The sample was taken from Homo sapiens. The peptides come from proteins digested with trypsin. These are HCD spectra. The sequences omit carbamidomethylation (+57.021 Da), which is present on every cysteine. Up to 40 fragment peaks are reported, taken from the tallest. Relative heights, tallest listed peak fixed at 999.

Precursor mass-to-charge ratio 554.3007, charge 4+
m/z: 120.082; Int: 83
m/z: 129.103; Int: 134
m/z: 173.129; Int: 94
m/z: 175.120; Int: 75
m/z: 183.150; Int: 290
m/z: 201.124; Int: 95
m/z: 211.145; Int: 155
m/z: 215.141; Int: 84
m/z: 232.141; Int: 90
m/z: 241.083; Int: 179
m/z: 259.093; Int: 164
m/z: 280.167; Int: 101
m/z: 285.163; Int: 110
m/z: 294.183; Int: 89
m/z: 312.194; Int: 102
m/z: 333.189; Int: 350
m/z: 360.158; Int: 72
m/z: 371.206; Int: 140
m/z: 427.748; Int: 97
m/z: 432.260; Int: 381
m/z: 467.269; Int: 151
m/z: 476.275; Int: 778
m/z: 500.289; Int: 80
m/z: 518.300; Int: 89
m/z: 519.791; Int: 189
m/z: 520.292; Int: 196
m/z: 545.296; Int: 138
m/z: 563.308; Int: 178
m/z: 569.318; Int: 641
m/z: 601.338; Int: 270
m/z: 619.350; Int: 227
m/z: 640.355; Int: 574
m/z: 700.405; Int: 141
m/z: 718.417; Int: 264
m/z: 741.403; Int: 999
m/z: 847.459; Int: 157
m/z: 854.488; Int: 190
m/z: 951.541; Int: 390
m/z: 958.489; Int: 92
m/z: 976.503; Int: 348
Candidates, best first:
- KLFETVEELSSPLTAHVTGR, 99%
PTMs: none
Elemental formula: C98H160N26O32
Monoisotopic mass: 2213.1692 Da
Mass error: +2.0 ppm
Bonds covered: 16 of 19
From protein: Retinoid isomerohydrolase (RPE65, Q16518)
Location: 14-33
Protein's organism: Homo sapiens
Annotated peaks:
m/z: 120.082; Int: 83 [imm F]
m/z: 129.103; Int: 134 [?]
m/z: 173.129; Int: 94 [internal TV-CO]
m/z: 175.120; Int: 75 [y1]
m/z: 183.150; Int: 290 [internal PL-CO]
m/z: 201.124; Int: 95 [internal TV]
m/z: 211.145; Int: 155 [internal PL]
m/z: 215.141; Int: 84 [internal LT]
m/z: 232.141; Int: 90 [y2]
m/z: 241.083; Int: 179 [internal EE-H2O]
m/z: 259.093; Int: 164 [internal EE]
m/z: 280.167; Int: 101 [?]
m/z: 285.163; Int: 110 [y5^2+]
m/z: 294.183; Int: 89 [internal PLT-H2O]
m/z: 312.194; Int: 102 [internal PLT]
m/z: 333.189; Int: 350 [y3]
m/z: 360.158; Int: 72 [?]
m/z: 371.206; Int: 140 [y7^2+]
m/z: 427.748; Int: 97 [y8^2+]
m/z: 432.260; Int: 381 [y4]
m/z: 467.269; Int: 151 [y9-H2O^2+]
m/z: 476.275; Int: 778 [y9^2+]
m/z: 500.289; Int: 80 [b4-H2O]
m/z: 518.300; Int: 89 [b4]
m/z: 519.791; Int: 189 [y10^2+]
m/z: 520.292; Int: 196 [internal PLTAH]
m/z: 545.296; Int: 138 [b9^2+]
m/z: 563.308; Int: 178 [y11^2+]
m/z: 569.318; Int: 641 [y5]
m/z: 601.338; Int: 270 [b5-H2O]
m/z: 619.350; Int: 227 [b5]
m/z: 640.355; Int: 574 [y6]
m/z: 700.405; Int: 141 [b6-H2O]
m/z: 718.417; Int: 264 [b6]
m/z: 741.403; Int: 999 [y7]
m/z: 847.459; Int: 157 [b7]
m/z: 854.488; Int: 190 [y8]
m/z: 951.541; Int: 390 [y9]
m/z: 958.489; Int: 92 [b8-H2O]
m/z: 976.503; Int: 348 [b8]